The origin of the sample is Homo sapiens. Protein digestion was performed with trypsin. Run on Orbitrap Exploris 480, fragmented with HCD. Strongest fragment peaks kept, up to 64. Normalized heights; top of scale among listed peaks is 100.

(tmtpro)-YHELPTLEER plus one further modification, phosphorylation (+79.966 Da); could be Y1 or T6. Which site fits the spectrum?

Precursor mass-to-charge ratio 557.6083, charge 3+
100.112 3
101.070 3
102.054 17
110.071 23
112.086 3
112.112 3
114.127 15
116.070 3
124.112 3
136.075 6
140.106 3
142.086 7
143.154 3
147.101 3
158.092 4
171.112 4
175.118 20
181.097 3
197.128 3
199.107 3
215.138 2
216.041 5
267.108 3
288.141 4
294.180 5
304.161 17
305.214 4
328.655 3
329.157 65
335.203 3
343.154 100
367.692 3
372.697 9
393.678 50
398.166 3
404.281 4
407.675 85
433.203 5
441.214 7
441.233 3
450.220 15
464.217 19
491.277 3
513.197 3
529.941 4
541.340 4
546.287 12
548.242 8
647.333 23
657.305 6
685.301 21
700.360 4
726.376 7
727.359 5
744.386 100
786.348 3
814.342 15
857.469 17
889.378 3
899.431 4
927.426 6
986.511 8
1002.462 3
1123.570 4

The signal assigned to b2++ at 343.154, b3++ at 407.675 and y6 at 744.386 is compatible with Y1 and not with T6. Modification site Y1, peptide (tmtpro)-Y(ph)HELPTLEER.

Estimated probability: 99%
Marked peaks: immonium E at 102.054, immonium H at 110.071, immonium R-NH3 at 112.086, immonium Y at 136.075, y1-NH3 at 158.092, internal PT-CO at 171.112, y1 at 175.118, internal PT-H2O at 181.097, internal TL-H2O at 197.128, internal PT at 199.107, internal TL at 215.138, immonium Y(ph) at 216.041, internal HE at 267.108, y2 at 304.161, cleaved tag at 305.214, b2++ at 343.154, y6++ at 372.697, b3++ at 407.675, y3 at 433.203, internal ELPT at 441.233, b4++ at 464.217, y4 at 546.287, b1 at 548.242, y5 at 647.333, a2 at 657.305, b2 at 685.301, y6-H2O at 726.376, y6-NH3 at 727.359, y6 at 744.386, a3 at 786.348, b3 at 814.342, y7 at 857.469, a4 at 899.431, b4 at 927.426, y8 at 986.511, y9 at 1123.570